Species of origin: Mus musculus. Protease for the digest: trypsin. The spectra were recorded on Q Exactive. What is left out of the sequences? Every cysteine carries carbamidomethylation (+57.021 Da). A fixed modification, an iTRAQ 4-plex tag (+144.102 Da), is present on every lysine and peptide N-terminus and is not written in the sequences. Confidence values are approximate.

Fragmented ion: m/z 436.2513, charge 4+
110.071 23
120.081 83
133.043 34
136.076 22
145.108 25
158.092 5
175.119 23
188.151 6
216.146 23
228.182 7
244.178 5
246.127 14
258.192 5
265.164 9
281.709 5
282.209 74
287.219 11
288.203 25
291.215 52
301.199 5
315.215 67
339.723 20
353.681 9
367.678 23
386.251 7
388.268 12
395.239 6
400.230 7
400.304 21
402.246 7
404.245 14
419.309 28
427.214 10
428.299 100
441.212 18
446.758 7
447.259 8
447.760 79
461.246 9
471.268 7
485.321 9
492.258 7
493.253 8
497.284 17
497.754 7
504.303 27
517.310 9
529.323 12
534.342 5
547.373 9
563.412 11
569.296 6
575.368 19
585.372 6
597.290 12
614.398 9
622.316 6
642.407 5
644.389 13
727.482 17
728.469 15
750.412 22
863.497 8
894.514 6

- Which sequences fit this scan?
  1) AVLFCLSEDKK - 0.99

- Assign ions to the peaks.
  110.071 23 ?
120.081 83 Imm-F
133.043 34 Imm-C(cam)
136.076 22 ?
145.108 25 tag ion
158.092 5 ?
175.119 23 ?
188.151 6 a1
216.146 23 b1
228.182 7 ?
244.178 5 ?
246.127 14 ?
258.192 5 ?
265.164 9 ?
281.709 5 ?
282.209 74 y2^2+
287.219 11 a2
288.203 25 ?
291.215 52 y1
301.199 5 ?
315.215 67 b2
339.723 20 y3^2+
353.681 9 ?
367.678 23 ?
386.251 7 ?
388.268 12 ?
395.239 6 y4-H2O^2+
400.230 7 ?
400.304 21 a3
402.246 7 ?
404.245 14 y4^2+
419.309 28 ?
427.214 10 ?
428.299 100 b3
441.212 18 ?
446.758 7 ?
447.259 8 ?
447.760 79 y5^2+
461.246 9 ?
471.268 7 ?
485.321 9 ?
492.258 7 ?
493.253 8 ?
497.284 17 ?
497.754 7 ?
504.303 27 y6^2+
517.310 9 ?
529.323 12 ?
534.342 5 ?
547.373 9 a4
563.412 11 y2
569.296 6 ?
575.368 19 b4
585.372 6 ?
597.290 12 ?
614.398 9 ?
622.316 6 ?
642.407 5 ?
644.389 13 ?
727.482 17 ?
728.469 15 ?
750.412 22 ?
863.497 8 ?
894.514 6 y5

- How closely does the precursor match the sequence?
  The theoretical m/z is 436.2525, which gives an error of -2.8 ppm.

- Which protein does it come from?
  Cofilin-1 (Cfl1, P18760), residues 35 to 45.

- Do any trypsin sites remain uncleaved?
  1 missed, following K10.